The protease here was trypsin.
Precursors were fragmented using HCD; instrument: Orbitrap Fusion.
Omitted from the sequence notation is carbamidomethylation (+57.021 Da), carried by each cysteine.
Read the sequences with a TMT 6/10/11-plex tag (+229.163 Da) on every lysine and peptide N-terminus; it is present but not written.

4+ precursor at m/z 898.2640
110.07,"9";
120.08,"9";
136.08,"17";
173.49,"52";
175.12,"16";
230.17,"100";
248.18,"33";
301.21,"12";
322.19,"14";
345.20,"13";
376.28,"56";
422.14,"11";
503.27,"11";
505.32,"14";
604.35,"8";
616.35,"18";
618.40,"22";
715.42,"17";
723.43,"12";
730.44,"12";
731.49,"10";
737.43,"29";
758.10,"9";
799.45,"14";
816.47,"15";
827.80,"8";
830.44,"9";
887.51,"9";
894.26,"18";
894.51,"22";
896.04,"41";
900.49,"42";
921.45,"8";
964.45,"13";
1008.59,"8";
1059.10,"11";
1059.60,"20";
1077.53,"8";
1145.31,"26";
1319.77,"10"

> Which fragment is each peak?
376.28 y1
505.32 y2
618.40 y3
731.49 y4
1008.59 y6
1319.77 y9
896.04 y12(2+)
1059.10 y15(2+)
345.20 b1
503.27 b3
616.35 b4
715.42 b5
816.47 b6
737.43 b9(2+)
900.49 b12(2+)
827.80 b17(3+)
136.08 immonium Y
230.17 cleaved tag
1059.60 y15(2+) M+1

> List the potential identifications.
DSALVTWNKPNDGGKPITNYILEK [secure, 99%]

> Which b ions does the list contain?
b1, b3, b4, b5, b6, b9, b12 and b17.

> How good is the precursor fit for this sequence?
The error is -1.6 ppm relative to the theoretical m/z of 898.2655.